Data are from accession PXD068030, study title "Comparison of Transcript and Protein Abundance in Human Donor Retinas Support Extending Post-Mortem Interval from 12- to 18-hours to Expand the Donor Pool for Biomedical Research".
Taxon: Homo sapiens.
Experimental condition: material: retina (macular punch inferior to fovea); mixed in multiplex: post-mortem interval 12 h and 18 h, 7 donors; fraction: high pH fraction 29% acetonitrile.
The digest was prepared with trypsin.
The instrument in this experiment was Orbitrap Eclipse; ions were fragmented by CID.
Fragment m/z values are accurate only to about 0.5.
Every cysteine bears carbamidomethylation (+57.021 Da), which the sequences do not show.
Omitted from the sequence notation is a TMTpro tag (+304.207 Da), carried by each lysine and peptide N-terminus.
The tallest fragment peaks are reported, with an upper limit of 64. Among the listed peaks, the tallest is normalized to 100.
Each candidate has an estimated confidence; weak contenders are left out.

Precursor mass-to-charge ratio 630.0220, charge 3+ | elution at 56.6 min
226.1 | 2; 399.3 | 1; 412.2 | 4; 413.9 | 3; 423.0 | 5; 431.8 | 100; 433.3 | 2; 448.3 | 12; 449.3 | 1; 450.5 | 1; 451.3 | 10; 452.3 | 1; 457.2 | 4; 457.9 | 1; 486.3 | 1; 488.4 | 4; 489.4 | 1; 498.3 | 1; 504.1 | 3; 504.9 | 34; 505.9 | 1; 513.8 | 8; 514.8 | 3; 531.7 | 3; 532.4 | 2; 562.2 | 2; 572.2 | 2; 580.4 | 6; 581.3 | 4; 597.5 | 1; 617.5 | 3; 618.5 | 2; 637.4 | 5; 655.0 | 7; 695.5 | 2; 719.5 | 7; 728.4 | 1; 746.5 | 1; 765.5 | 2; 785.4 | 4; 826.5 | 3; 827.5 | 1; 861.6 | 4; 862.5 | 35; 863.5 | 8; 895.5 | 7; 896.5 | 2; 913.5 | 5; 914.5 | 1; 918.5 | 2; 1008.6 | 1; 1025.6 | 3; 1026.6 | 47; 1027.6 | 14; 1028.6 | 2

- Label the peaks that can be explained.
  431.8: y5²⁺
448.3: b5-H2O²⁺
451.3: y1
452.3: y1+i
457.2: b5²⁺
488.4: y6²⁺
504.9: b6-H2O²⁺
513.8: b6²⁺
580.4: y2
617.5: b8-H2O²⁺
637.4: y3
655.0: b9²⁺
695.5: b3
826.5: b4
827.5: b4+i
862.5: y5
863.5: y5+i
895.5: b5-H2O
913.5: b5
914.5: b5+i
1026.6: b6
1027.6: b6+i

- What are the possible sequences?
  QVYMSLPQGEK - 99%

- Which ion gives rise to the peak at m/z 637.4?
  m/z 637.4 is assigned as y3, that is, the last 3 residues (GEK), charge 1+.

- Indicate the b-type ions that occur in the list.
  b3, b4, b5, b6 and b9.

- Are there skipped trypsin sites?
  None.